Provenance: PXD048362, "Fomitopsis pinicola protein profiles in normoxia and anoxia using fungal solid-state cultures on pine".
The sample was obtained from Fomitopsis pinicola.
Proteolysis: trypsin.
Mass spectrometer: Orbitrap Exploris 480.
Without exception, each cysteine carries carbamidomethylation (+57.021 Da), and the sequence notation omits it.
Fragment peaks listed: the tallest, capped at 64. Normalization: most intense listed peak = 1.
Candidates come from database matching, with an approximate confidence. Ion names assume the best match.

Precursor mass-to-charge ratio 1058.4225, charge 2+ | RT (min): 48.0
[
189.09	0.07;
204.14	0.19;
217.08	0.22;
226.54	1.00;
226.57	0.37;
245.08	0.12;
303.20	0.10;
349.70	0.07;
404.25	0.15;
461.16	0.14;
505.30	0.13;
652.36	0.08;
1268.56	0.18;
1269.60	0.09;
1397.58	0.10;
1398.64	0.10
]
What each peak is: y2 at 204.14, y3 at 303.20, y4 at 404.25, y5 at 505.30, y6 at 652.36, y12 at 1268.56, y13 at 1397.58, b2 at 217.08, b4 at 461.16, a2 at 189.09, int DE at 245.08
Best match: TDEDEEEGEEDDAFTTVGK [very high]
Mods: none | Chemical formula: C85H126N20O43 | Theoretical neutral mass: 2114.8288 Da | Precursor error: +0.8 ppm | Matched intensity: 48% | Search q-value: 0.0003 | Protein match: Eukaryotic translation initiation factor 3 subunit C (NIP1, S8FND6) | Protein positions: 214-232